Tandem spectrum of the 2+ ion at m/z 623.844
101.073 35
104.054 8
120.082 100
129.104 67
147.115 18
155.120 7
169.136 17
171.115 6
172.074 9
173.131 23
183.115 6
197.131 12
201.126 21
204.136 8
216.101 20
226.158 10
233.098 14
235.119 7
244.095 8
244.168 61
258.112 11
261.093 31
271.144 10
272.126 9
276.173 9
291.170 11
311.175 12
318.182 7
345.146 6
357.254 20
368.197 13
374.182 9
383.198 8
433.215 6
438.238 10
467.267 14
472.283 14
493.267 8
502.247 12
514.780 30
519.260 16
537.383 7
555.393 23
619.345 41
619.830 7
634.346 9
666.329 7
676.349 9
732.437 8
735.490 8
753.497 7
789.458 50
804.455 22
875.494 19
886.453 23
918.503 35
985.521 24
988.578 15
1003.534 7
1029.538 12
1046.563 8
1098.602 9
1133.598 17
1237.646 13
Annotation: 147.115 y(1), 244.168 y(2), 357.254 y(3), 472.283 y(4), 732.437 y(6), 789.458 y(7), 918.503 y(8), 1046.563 y(9), 1133.598 y(10), 201.126 b(2), 129.104 y(1)-H2O, 226.158 y(2)-H2O, 1029.538 y(9)-NH3, 514.780 y(9)-H2O 2+, 183.115 b(2)-H2O, 311.175 b(3)-H2O, 173.131 a(2), 171.115 GL internal, 216.101 SQ internal, 258.112 QE internal, 318.182 GLF internal, 345.146 SQE internal, 433.215 GLFD internal, 101.073 imm Q, 120.082 imm F
Best match: LSQEGLFDLPK, 0.99
Monoisotopic mass: 1245.6605 Da
Backbone bonds with an ion: 9 of 10
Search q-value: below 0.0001
Organism: Leuconostoc gelidum
Order not shown by the fragments: L6-F7

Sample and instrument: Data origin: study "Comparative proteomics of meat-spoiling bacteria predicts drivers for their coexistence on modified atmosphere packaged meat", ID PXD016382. Recorded for this sample: material: bacterial cells; medium: meat simulation medium; time: exponential growth phase. Proteolytic enzyme: trypsin. Which instrument and fragmentation? Q Exactive HF-X and HCD.